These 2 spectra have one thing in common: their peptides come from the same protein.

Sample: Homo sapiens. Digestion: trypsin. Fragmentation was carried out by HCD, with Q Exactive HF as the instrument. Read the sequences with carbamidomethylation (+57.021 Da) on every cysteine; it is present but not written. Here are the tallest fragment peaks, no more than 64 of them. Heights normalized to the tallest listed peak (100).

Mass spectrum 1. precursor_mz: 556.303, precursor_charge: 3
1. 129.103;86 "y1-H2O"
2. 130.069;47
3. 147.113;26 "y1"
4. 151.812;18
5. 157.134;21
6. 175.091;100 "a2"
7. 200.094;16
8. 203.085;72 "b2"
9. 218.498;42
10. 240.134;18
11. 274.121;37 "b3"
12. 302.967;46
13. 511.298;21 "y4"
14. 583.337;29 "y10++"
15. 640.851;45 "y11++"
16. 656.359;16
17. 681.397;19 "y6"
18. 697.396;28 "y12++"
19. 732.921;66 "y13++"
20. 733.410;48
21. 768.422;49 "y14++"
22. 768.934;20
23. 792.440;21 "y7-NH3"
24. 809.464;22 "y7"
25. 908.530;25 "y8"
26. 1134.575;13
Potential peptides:
1. MAAIDEKVQAVHNLK, 99%

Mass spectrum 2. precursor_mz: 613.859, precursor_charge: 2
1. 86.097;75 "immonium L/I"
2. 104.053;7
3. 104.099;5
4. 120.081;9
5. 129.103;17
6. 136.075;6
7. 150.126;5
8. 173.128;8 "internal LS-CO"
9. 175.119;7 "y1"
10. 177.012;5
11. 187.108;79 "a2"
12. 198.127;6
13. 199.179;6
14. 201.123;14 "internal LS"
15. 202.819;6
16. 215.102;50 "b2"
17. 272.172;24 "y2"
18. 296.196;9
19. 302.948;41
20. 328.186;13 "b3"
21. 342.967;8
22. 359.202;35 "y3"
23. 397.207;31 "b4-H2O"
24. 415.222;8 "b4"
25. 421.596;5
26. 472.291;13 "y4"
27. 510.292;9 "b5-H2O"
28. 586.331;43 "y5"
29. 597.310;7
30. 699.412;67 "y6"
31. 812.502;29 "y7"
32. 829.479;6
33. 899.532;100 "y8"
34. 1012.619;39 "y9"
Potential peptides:
1. DVLSLLNLSPR, 99%

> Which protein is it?
Tetratricopeptide repeat protein 28 (TTC28, Q96AY4).